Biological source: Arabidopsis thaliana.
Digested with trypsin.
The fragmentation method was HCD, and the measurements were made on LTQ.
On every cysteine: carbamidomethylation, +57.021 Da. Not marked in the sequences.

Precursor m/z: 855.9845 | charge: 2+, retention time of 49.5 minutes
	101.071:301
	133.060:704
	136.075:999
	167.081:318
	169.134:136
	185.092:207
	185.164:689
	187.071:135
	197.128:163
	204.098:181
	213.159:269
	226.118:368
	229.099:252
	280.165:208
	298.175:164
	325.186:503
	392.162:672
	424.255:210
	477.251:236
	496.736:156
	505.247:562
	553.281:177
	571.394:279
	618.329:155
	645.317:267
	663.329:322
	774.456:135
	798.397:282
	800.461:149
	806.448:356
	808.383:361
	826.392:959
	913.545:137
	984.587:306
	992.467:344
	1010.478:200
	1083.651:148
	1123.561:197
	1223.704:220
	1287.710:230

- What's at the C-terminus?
  Arginine, i.e. R.

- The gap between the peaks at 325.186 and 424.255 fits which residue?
  The separation is 99.069, consistent with valine (V) at residue mass 99.068.

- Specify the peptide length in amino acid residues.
  The peptide has 16 residues.

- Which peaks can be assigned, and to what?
  imm Q (101.071), a2 (169.134), b2 (197.128), b3 (325.186), b4 (424.255), y5 (571.394), y7 (800.461), y15++ (806.448), y8 (913.545), y9 (984.587), y10 (1083.651), y12-CH4SO (1223.704), y12 (1287.710)

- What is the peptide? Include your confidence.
  VPQVGM(ox)VAINDGILLR
Estimated probability: 0.99
Could also be: none close